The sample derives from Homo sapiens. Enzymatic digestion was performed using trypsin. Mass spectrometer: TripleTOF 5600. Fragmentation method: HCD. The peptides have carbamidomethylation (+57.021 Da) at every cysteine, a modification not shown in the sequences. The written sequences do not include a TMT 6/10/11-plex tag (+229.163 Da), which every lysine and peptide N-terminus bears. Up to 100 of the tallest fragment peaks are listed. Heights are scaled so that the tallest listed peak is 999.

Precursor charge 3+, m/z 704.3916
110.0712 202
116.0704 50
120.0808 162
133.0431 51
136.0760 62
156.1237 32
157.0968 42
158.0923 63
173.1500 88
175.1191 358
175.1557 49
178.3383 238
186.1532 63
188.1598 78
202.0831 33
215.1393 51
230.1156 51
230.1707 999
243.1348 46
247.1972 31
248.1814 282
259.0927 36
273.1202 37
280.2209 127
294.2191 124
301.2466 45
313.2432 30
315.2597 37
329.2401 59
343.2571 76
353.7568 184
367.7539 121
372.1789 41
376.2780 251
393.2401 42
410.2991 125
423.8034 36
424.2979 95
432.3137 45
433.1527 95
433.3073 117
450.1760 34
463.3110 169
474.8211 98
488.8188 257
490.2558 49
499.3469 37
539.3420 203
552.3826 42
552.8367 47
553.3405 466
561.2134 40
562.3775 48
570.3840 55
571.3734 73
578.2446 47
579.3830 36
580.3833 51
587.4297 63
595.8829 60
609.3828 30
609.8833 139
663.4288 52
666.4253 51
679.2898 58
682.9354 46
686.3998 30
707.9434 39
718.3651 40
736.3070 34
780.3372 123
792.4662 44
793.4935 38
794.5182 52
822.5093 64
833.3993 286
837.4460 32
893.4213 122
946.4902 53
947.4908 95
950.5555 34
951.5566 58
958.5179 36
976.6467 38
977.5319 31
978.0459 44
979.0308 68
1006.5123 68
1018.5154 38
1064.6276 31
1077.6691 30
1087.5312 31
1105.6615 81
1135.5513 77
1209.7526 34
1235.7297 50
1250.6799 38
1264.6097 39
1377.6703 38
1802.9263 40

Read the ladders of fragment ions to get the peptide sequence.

The precursor sits at m/z 704.3916 with charge 3+, so the neutral mass is 2110.153 Da.

In the y series, reading runs from the C-terminus and begins at water plus a proton (19.018):
y1 175.1191: +156.1013 = R
y3 450.1760: +275.0569 = a gap that could be C(+57.02) + D
y4 578.2446: +128.0686 = Q
y5 679.2898: +101.0452 = T
y6 780.3372: +101.0474 = T
y7 893.4213: +113.0841 = L/I
y8 1006.5123: +113.0910 = L/I
y9 1135.5513: +129.0390 = E
y10 1264.6097: +129.0584 = E
MH+ minus the last y ion: 846.55 = an unresolved gap

b ions, from the N-terminus, starting at a proton (1.007):
b1 587.4297: +586.4224 = K(+229.16) with the terminal +229.16
b(n) 1105.6615: +518.2318 = an unresolved gap

b 587.4297 plus y 1264.6097 differs from the neutral mass plus two protons by 260.13 = a gap that could be L/I + M(+15.99), or P + Y

Together the steps give K[gap 260.13]EELLTTQ[gap 275.0569]R, with each open stretch written as its mass. L is written for L/I.

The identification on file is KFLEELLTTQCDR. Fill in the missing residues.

260.13 = FL (calculated 260.152)
275.0569 = C[+57.0215]D (calculated 275.058)
The whole peptide comes to 2110.150 Da, against 2110.153 measured.

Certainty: high
Ions assigned: 120.0808 = imm(F), 133.0431 = imm(C(cam)), 158.0923 = y1-NH3, 175.1191 = y1, 230.1707 = tag ion, 273.1202 = y2-NH3, 294.2191 = b1++, 367.7539 = b2++, 372.1789 = internal LEE, 424.2979 = b3++, 433.1527 = y3-NH3, 450.1760 = y3, 488.8188 = b4++, 553.3405 = b5++, 561.2134 = y4-NH3, 578.2446 = y4, 587.4297 = b1, 609.8833 = b6++, 666.4253 = b7++, 679.2898 = y5, 707.9434 = b8-H2O++, 780.3372 = y6, 822.5093 = b10-H2O++, 893.4213 = y7, 1006.5123 = y8, 1105.6615 = b5, 1135.5513 = y9, 1264.6097 = y10, 1377.6703 = y11
Probably co-isolated: MEIDDLASNVETVSK [z=3] - 376.2780 = y1, 463.3110 = y2, 490.2558 = b2, 562.3775 = y3, 663.4288 = y4, 718.3651 = b4, 833.3993 = b5